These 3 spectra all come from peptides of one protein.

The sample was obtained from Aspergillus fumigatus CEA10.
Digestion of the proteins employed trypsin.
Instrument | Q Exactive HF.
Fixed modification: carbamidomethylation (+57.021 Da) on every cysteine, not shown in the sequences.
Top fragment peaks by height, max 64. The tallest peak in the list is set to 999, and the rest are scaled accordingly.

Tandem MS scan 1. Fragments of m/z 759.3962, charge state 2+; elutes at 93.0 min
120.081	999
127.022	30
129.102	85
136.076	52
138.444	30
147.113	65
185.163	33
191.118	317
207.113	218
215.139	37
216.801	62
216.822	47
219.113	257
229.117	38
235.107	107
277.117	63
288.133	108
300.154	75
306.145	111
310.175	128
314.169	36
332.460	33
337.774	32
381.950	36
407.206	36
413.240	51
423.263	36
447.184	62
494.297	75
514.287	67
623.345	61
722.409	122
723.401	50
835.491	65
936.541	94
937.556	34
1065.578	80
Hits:
* FASFETIVEAIYK [99%]
Explained peaks:
120.081	999	imm(F)
127.022	30	?
129.102	85	y1-H2O
136.076	52	imm(Y)
138.444	30	?
147.113	65	y1
185.163	33	?
191.118	317	a2
207.113	218	internal-SF-CO
215.139	37	internal-TI
216.801	62	?
216.822	47	?
219.113	257	b2
229.117	38	internal-VE
235.107	107	internal-SF
277.117	63	internal-FE
288.133	108	b3-H2O
300.154	75	internal-VEA
306.145	111	b3
310.175	128	y2
314.169	36	internal-EAI
332.460	33	?
337.774	32	?
381.950	36	?
407.206	36	?
413.240	51	internal-IVEA
423.263	36	y3
447.184	62	?
494.297	75	y4
514.287	67	?
623.345	61	y5
722.409	122	y6
723.401	50	?
835.491	65	y7
936.541	94	y8
937.556	34	?
1065.578	80	y9

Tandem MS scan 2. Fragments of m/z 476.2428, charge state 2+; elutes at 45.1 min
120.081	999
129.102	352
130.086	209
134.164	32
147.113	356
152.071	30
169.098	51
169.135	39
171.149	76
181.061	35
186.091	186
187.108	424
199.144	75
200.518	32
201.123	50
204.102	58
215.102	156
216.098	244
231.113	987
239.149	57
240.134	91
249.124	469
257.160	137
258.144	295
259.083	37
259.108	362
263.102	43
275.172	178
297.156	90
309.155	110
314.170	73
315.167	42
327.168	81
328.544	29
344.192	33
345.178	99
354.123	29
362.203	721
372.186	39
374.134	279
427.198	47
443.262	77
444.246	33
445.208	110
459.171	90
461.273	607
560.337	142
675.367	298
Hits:
* EFDVVSQK [99%]
Explained peaks:
120.081	999	imm(F)
129.102	352	y1-H2O
130.086	209	y1-NH3
134.164	32	?
147.113	356	y1
152.071	30	?
169.098	51	internal-VS-H2O
169.135	39	?
171.149	76	internal-VV-CO
181.061	35	?
186.091	186	?
187.108	424	internal-VS
199.144	75	internal-VV
200.518	32	?
201.123	50	?
204.102	58	?
215.102	156	internal-DV
216.098	244	internal-SQ
231.113	987	?
239.149	57	?
240.134	91	?
249.124	469	a2
257.160	137	y2-H2O
258.144	295	y2-NH3
259.083	37	?
259.108	362	b2-H2O
263.102	43	internal-FD
275.172	178	y2
297.156	90	internal-VSQ-H2O
309.155	110	?
314.170	73	internal-DVV
315.167	42	internal-VSQ
327.168	81	?
328.544	29	?
344.192	33	y3-H2O
345.178	99	y3-NH3
354.123	29	?
362.203	721	y3
372.186	39	?
374.134	279	b3-H2O
427.198	47	?
443.262	77	y4-H2O
444.246	33	y4-NH3
445.208	110	?
459.171	90	?
461.273	607	y4
560.337	142	y5
675.367	298	y6

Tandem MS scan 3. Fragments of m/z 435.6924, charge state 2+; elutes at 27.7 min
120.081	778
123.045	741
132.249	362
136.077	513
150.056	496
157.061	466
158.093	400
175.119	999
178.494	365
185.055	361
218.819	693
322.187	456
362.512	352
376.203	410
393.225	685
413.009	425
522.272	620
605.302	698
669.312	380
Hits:
* SNM(+15.99)EAFR [99%]
Explained peaks:
120.081	778	imm(F)
123.045	741	?
132.249	362	?
136.077	513	?
150.056	496	?
157.061	466	?
158.093	400	y1-NH3
175.119	999	y1
178.494	365	?
185.055	361	b2-NH3
218.819	693	?
322.187	456	y2
362.512	352	?
376.203	410	y3-NH3
393.225	685	y3
413.009	425	?
522.272	620	y4
605.302	698	y5-CH4SO
669.312	380	y5

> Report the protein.
Mitochondrial phosphate carrier protein (KXV57_002609, A0A9P8NLC4).

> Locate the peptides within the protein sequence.
EFDVVSQK (61-68), SNMEAFR (121-127), FASFETIVEAIYK (258-270).

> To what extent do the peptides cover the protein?
Sequence coverage is 7% (28 of 389 residues).